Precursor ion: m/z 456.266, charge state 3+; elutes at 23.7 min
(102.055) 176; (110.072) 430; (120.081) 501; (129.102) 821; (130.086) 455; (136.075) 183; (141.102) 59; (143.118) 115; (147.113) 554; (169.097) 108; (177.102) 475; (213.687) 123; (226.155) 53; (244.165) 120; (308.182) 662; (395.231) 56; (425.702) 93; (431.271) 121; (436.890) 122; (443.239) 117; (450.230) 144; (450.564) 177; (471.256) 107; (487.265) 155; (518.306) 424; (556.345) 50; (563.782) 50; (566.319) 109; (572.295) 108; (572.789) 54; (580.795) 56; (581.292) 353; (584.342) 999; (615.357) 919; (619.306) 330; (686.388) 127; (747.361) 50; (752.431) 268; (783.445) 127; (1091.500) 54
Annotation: 147.11 [y(1) +K], 431.27 [y(4) +GAR], 518.31 [y(5) +S], 615.36 [y(6) +P], 308.18 [y(6) 2+], 686.39 [y(7) +A], 783.45 [y(8) +P], 226.16 [b(2) +KP], 471.26 [b(5) +SAS], 584.34 [b(6) +L], 752.43 [b(8) +PA], 129.10 [y(1)-H2O], 130.09 [y(1)-NH3], 556.35 [a(6)], 141.10 [int PA-CO], 169.10 [int PA]
Candidate: KPSASLPAPSGARK [0.99]
Modifications: none | Elemental formula: C59H103N19O18 | Intensity explained: 59% | Cleavages seen: 8 of 13 | Organism: Mus musculus | Order not fixed by the main ion series: K1-P2, S3-S5, G11-R13

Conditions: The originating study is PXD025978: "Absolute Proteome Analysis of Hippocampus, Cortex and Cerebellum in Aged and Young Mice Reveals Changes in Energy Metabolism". Sample organism: Mus musculus. Digestion: trypsin. Run on Q Exactive HF, fragmented with HCD.